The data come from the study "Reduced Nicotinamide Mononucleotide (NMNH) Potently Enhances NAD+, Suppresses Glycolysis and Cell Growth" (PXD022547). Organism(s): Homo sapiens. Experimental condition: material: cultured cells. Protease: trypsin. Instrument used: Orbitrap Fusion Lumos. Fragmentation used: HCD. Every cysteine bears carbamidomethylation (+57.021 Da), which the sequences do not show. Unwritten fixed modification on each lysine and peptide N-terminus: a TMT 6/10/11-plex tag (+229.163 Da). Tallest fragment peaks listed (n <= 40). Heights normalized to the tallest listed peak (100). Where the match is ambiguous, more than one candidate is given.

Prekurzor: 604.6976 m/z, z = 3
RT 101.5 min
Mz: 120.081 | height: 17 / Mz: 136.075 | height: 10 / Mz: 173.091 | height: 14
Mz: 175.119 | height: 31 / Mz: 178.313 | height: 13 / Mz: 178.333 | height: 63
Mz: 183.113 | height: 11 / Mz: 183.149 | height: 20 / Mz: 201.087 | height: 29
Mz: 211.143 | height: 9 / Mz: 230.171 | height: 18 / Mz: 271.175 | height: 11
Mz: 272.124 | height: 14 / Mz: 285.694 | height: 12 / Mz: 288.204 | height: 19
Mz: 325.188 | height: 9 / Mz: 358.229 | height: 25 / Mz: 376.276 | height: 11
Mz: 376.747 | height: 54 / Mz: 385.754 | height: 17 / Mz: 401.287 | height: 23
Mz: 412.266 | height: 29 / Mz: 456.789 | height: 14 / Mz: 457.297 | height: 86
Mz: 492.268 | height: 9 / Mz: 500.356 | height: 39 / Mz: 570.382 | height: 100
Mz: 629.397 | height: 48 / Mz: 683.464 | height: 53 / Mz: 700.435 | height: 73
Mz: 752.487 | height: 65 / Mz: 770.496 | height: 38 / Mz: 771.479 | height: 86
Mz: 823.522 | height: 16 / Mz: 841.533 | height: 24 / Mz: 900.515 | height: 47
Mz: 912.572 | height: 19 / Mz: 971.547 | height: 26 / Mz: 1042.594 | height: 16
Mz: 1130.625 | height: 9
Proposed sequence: QVLLSAAEAAEVILR
Confidence in the match: confident, 99%
Other possibilities: none
PTMs: only the fixed ones; Monoisotopic mass: 1811.0719 Da; Matched intensity: 75%; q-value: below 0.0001; Source protein: T-complex protein 1 subunit beta (CCT2, P78371); Neutral mass: 1811.071 Da; Order not shown by the fragments: none
Matched peaks:
Mz: 120.081 | height: 17 | id: n/a / Mz: 136.075 | height: 10 | id: n/a / Mz: 173.091 | height: 14 | id: AE-CO internal
Mz: 175.119 | height: 31 | id: y1 / Mz: 178.313 | height: 13 | id: n/a / Mz: 178.333 | height: 63 | id: n/a
Mz: 183.113 | height: 11 | id: n/a / Mz: 183.149 | height: 20 | id: n/a / Mz: 201.087 | height: 29 | id: AE internal
Mz: 211.143 | height: 9 | id: n/a / Mz: 230.171 | height: 18 | id: whole tag / Mz: 271.175 | height: 11 | id: y2-NH3
Mz: 272.124 | height: 14 | id: AAE internal / Mz: 285.694 | height: 12 | id: n/a / Mz: 288.204 | height: 19 | id: y2
Mz: 325.188 | height: 9 | id: n/a / Mz: 358.229 | height: 25 | id: b1 / Mz: 376.276 | height: 11 | id: n/a
Mz: 376.747 | height: 54 | id: n/a / Mz: 385.754 | height: 17 | id: n/a / Mz: 401.287 | height: 23 | id: y3
Mz: 412.266 | height: 29 | id: n/a / Mz: 456.789 | height: 14 | id: n/a / Mz: 457.297 | height: 86 | id: b2
Mz: 492.268 | height: 9 | id: n/a / Mz: 500.356 | height: 39 | id: y4 / Mz: 570.382 | height: 100 | id: b3
Mz: 629.397 | height: 48 | id: y5 / Mz: 683.464 | height: 53 | id: b4 / Mz: 700.435 | height: 73 | id: y6
Mz: 752.487 | height: 65 | id: b5-H2O / Mz: 770.496 | height: 38 | id: b5 / Mz: 771.479 | height: 86 | id: y7
Mz: 823.522 | height: 16 | id: b6-H2O / Mz: 841.533 | height: 24 | id: b6 / Mz: 900.515 | height: 47 | id: y8
Mz: 912.572 | height: 19 | id: b7 / Mz: 971.547 | height: 26 | id: y9 / Mz: 1042.594 | height: 16 | id: y10
Mz: 1130.625 | height: 9 | id: n/a